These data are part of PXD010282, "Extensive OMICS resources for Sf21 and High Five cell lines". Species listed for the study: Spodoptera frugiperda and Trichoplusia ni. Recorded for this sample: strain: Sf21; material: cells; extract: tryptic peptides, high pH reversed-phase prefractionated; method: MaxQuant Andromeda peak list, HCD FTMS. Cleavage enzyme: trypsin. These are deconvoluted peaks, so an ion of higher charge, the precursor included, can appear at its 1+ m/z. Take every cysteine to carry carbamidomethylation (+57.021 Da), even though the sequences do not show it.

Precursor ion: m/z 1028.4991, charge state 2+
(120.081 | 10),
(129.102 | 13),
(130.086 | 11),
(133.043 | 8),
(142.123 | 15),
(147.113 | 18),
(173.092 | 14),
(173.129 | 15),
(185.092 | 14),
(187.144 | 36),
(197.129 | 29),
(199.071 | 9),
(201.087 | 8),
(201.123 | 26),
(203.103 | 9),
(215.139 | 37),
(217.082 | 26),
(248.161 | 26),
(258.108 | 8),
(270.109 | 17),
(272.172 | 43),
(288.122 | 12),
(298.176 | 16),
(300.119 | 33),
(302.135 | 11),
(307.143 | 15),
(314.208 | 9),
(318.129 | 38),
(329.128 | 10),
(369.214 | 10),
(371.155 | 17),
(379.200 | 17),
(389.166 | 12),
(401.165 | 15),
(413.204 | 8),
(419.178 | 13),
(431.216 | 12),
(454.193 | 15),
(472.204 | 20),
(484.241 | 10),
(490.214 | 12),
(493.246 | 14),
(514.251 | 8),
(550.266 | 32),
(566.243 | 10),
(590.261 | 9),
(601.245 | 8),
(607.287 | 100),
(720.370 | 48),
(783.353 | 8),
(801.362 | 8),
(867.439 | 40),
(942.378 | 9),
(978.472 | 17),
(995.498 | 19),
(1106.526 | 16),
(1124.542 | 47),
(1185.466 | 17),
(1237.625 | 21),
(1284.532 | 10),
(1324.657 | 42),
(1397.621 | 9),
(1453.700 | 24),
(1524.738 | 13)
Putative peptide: ITTDTAESIEQFLGGNMTK
Confidence in the match: firm, 99%
Elemental formula: C87H142N22O33S
Calculated monoisotopic mass: 2054.9830 Da
Mass error: +0.3 ppm
Explained intensity: 76%
Backbone bonds with an ion: 16 of 18
Stretches of unproven order: I1-T2, T3-D4
Marked peaks:
(120.081 | 10) [immonium F],
(129.102 | 13) [y1-H2O],
(130.086 | 11) [y1-NH3],
(133.043 | 8) [unknown],
(142.123 | 15) [unknown],
(147.113 | 18) [y1],
(173.092 | 14) [int. TA],
(173.129 | 15) [int. SI-CO],
(185.092 | 14) [int. TT-H2O],
(187.144 | 36) [a2],
(197.129 | 29) [b2-H2O],
(199.071 | 9) [int. TD-H2O],
(201.087 | 8) [int. AE],
(201.123 | 26) [int. SI],
(203.103 | 9) [int. TT],
(215.139 | 37) [b2],
(217.082 | 26) [int. TD],
(248.161 | 26) [y2],
(258.108 | 8) [int. EQ],
(270.109 | 17) [unknown],
(272.172 | 43) [unknown],
(288.122 | 12) [unknown],
(298.176 | 16) [b3-H2O],
(300.119 | 33) [int. TTD-H2O],
(302.135 | 11) [int. TAE],
(307.143 | 15) [unknown],
(314.208 | 9) [unknown],
(318.129 | 38) [int. TTD],
(329.128 | 10) [unknown],
(369.214 | 10) [unknown],
(371.155 | 17) [unknown],
(379.200 | 17) [y3],
(389.166 | 12) [int. TDTA],
(401.165 | 15) [unknown],
(413.204 | 8) [b4-H2O],
(419.178 | 13) [int. TTDT],
(431.216 | 12) [b4],
(454.193 | 15) [unknown],
(472.204 | 20) [unknown],
(484.241 | 10) [unknown],
(490.214 | 12) [unknown],
(493.246 | 14) [y4],
(514.251 | 8) [b5-H2O],
(550.266 | 32) [y5],
(566.243 | 10) [unknown],
(590.261 | 9) [y6-NH3],
(601.245 | 8) [unknown],
(607.287 | 100) [y6],
(720.370 | 48) [y7],
(783.353 | 8) [unknown],
(801.362 | 8) [b8-H2O],
(867.439 | 40) [y8],
(942.378 | 9) [unknown],
(978.472 | 17) [y9-NH3],
(995.498 | 19) [y9],
(1106.526 | 16) [y10-H2O],
(1124.542 | 47) [y10],
(1185.466 | 17) [unknown],
(1237.625 | 21) [y11],
(1284.532 | 10) [unknown],
(1324.657 | 42) [y12],
(1397.621 | 9) [unknown],
(1453.700 | 24) [y13],
(1524.738 | 13) [y14]